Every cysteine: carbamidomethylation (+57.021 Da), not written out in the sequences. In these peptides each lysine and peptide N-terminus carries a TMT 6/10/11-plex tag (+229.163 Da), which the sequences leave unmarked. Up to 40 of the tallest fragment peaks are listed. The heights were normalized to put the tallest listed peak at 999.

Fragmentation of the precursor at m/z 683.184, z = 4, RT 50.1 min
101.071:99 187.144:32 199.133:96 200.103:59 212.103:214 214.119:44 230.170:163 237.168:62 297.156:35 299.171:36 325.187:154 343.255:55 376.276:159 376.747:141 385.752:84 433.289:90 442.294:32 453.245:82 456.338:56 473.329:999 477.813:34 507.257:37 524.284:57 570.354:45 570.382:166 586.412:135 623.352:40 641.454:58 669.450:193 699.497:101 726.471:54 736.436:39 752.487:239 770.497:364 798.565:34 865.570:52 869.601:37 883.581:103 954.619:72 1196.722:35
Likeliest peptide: LLGGVTIAQGGVLPNIQAVLLPK (very strong)
Formula: C121[13C]8H223N29[15N]2O32; Share of listed intensity explained: 84%; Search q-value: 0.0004; Measured neutral mass: 2728.707 Da; Order not fixed by the main ion series: Q9-G11, V12-Q17
Ion assignments:
y1+	376.276
y2+	473.329
y2++	237.168
y3+	586.412
y4+	699.497
y5+	798.565
y6+	869.601
b1+	343.255
b2+	456.338
b4+	570.382
b5+	669.450
b6+	770.497
b7+	883.581
b8+	954.619
b11+	1196.722
b6-H2O+	752.487
b7-H2O+	865.570
a5+	641.454
int AQ	200.103
int PN	212.103
int GGV	214.119
int QAV	299.171
int LPN	325.187
int PNIQ	453.245
int PNIQA	524.284
int PNIQAV	623.352
imm Q	101.071
intact tag	230.170

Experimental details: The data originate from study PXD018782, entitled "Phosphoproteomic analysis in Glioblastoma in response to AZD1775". Source organism: Homo sapiens. The proteins underwent trypsin digestion. The data were collected using HCD fragmentation.